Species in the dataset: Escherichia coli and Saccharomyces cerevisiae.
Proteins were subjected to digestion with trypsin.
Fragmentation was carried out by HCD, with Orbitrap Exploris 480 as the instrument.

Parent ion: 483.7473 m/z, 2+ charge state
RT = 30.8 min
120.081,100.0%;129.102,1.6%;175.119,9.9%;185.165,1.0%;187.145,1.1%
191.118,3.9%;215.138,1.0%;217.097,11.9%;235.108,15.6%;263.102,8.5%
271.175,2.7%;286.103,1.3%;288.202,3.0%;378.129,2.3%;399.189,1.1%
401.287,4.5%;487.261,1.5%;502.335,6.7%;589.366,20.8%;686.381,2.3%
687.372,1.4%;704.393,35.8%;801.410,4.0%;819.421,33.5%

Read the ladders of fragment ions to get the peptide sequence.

For precursor m/z 483.7473 and charge 2+: neutral mass 965.480 Da.

y series, read from the C-terminus, beginning at water plus a proton (19.018):
y1 175.119: +156.101 = R
y2 288.202: +113.083 = L/I
y3 401.287: +113.085 = L/I
y4 502.335: +101.048 = T
y5 589.366: +87.031 = S
y6 704.393: +115.027 = D
y7 819.421: +115.028 = D
Subtracting the last y ion from MH+: 147.07 = F

Here is the b series, read from the N-terminus and starting from a proton (1.007):
b2 263.102: +262.095 = a gap consistent with D + F, or M + M
b3 378.129: +115.027 = D

So the match is FDDSTLIR, and its mass works out to 965.482 Da. Note that the steps do not separate L from I.

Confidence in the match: 99%
Matched peaks:
m/z 120.081: F immonium
m/z 175.119: y1
m/z 187.145: internal-TL-CO
m/z 215.138: internal-TL
m/z 235.108: a2
m/z 263.102: b2
m/z 271.175: y2-NH3
m/z 288.202: y2
m/z 378.129: b3
m/z 401.287: y3
m/z 502.335: y4
m/z 589.366: y5
m/z 686.381: y6-H2O
m/z 687.372: y6-NH3
m/z 704.393: y6
m/z 801.410: y7-H2O
m/z 819.421: y7